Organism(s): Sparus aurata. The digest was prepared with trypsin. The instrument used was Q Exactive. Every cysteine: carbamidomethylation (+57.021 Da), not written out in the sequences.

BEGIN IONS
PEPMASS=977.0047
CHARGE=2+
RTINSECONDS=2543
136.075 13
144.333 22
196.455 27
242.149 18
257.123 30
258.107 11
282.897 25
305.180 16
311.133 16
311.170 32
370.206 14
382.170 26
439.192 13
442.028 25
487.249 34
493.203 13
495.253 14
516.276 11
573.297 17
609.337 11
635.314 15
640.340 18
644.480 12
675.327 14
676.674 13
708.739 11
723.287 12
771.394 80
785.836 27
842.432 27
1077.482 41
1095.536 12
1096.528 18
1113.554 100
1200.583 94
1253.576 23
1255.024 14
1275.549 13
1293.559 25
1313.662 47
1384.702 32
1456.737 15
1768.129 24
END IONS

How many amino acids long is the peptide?
It contains 20 residues.

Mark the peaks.
305.180 y3
516.276 y5
573.297 y6
771.394 y8
842.432 y9
1113.554 y12
1200.583 y13
1313.662 y14
1384.702 y15
242.149 b2
370.206 b3
640.340 b6
1095.536 y12-H2O
1096.528 y12-NH3
257.123 int QQ

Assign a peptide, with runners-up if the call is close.
LQQQAALSPSSAPTGPNASK
Estimated confidence: 0.99

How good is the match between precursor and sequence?
-0.8 ppm, based on a calculated m/z of 977.0054.